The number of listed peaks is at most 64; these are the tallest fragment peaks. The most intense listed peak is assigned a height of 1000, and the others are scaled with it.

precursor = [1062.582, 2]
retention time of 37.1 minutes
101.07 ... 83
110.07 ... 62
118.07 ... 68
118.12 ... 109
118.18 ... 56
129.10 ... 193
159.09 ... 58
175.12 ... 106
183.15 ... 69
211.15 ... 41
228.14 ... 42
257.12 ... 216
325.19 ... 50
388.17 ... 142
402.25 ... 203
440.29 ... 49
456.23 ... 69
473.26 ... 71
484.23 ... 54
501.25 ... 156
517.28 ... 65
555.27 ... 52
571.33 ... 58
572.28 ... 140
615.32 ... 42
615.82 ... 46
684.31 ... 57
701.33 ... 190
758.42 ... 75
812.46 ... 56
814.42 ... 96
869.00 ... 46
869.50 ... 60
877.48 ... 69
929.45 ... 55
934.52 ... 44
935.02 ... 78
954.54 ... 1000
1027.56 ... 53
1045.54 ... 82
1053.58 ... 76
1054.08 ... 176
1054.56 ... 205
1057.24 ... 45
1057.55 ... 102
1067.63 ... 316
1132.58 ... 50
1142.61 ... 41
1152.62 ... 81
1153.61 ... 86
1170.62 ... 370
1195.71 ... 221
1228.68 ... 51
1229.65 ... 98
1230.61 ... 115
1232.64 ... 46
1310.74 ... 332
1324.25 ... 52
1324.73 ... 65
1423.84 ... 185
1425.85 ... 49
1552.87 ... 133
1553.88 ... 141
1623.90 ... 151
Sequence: AGQMLAEIDKLPVQLDVQR, almost certain, 99%
Bond coverage: 13 of 18
Protein match: Efflux transporter, RND family, MFP subunit (Amuc_0102, B2ULQ3)
Location: 90-108
Protein's organism: Akkermansia muciniphila
Precursor neutral mass: 2123.149 Da
Order not fixed by the main ion series: A1-Q3, P12-V13, Q14-L15, V17-Q18
Marked peaks:
| m/z | ion |
|---|---|
| 101.07 | a2 |
| 175.12 | y1 |
| 183.15 | int. LP-CO |
| 211.15 | int. LP |
| 228.14 | int. VQ |
| 257.12 | b3 |
| 325.19 | int. PVQ |
| 388.17 | b4 |
| 402.25 | y3 |
| 473.26 | a5 |
| 484.23 | b5-NH3 |
| 501.25 | b5 |
| 517.28 | y4 |
| 572.28 | b6 |
| 701.33 | b7 |
| 758.42 | y6 |
| 812.46 | y14^2 |
| 814.42 | b8 |
| 869.00 | y15^2 |
| 869.50 | y15^2 iso1 |
| 929.45 | b9 |
| 934.52 | y16^2 |
| 935.02 | y16^2 iso1 |
| 954.54 | y8 |
| 1053.58 | precursor-H2O^2 |
| 1054.08 | precursor-NH3^2 |
| 1057.55 | b10 |
| 1067.63 | y9 |
| 1152.62 | b11-H2O |
| 1153.61 | b11-NH3 |
| 1170.62 | b11 |
| 1195.71 | y10 |
| 1310.74 | y11 |
| 1423.84 | y12 |
| 1552.87 | y13 |
| 1553.88 | y13 iso1 |
| 1623.90 | y14 |

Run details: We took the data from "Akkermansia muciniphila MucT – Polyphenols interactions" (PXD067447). Material from Akkermansia muciniphila ATCC BAA-835 was analysed. Sample details: strain: MucT (ATCC BAA-835); material: cells; medium: basal medium; treatment: vehicle control; time: 12 h. Protein digestion was performed with trypsin. Run on Orbitrap Exploris 480, fragmented with HCD.